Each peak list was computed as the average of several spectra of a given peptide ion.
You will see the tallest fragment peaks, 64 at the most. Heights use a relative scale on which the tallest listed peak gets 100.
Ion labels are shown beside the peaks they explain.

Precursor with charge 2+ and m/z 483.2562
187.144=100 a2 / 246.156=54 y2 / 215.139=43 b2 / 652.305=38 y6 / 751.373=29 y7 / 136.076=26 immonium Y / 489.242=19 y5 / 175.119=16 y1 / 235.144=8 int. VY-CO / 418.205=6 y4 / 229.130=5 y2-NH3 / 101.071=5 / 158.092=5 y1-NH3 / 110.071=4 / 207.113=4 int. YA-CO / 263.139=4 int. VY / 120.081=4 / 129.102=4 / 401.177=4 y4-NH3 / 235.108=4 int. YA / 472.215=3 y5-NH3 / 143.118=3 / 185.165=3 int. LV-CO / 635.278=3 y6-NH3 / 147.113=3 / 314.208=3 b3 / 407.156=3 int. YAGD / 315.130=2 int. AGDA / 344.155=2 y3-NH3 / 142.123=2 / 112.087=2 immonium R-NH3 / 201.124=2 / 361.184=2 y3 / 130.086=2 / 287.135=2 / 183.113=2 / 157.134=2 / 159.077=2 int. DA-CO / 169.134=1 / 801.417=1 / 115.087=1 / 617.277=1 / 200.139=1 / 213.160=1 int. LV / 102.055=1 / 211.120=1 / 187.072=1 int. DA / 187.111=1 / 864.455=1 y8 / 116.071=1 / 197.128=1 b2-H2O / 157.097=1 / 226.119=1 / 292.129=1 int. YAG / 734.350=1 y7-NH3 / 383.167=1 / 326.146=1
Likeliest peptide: TLVYAGDAR
How sure: confident, 99%
Molecular formula: C42H68N12O14 | Share of listed intensity explained: 89%

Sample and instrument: organism=Escherichia coli. Precursor fragmentation: HCD.